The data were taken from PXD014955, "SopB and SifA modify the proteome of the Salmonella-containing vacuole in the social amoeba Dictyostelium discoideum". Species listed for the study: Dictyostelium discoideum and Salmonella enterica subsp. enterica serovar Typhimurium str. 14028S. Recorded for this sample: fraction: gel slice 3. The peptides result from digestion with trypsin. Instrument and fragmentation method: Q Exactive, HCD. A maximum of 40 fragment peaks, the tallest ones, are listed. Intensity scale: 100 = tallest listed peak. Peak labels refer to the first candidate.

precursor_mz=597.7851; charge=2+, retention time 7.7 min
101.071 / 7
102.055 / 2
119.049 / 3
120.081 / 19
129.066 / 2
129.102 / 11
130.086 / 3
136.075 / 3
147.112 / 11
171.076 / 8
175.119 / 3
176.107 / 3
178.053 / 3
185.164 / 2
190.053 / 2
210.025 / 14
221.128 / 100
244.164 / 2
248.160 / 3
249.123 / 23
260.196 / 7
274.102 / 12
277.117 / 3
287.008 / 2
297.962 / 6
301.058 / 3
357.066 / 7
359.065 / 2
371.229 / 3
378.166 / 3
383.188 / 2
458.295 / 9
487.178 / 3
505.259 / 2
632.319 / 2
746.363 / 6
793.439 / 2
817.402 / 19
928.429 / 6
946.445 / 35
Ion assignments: 102.055 [immonium E]; 120.081 [immonium F]; 129.102 [y(1)-H2O]; 130.086 [y(1)-NH3]; 147.112 [y(1)]; 221.128 [a(2)]; 249.123 [b(2)]; 260.196 [y(2)]; 277.117 [int. FE]; 371.229 [y(3)-H2O]; 378.166 [b(3)]; 487.178 [int. NNEE]; 632.319 [y(5)]; 746.363 [y(6)]; 817.402 [y(7)]; 928.429 [y(8)-H2O]; 946.445 [y(8)]
Likeliest peptide: TFEANNEEIK, 0.99
Modifications: none
Formula: C51H79N13O20
Error: -0.7 ppm
Bonds covered: 6 of 9
From protein: Cullin-associated NEDD8-dissociated protein 1 (cand1, Q86KD1)
Position in protein: 865-874
Organism: Dictyostelium discoideum
Order taken from the database: T1-F2, N6-E8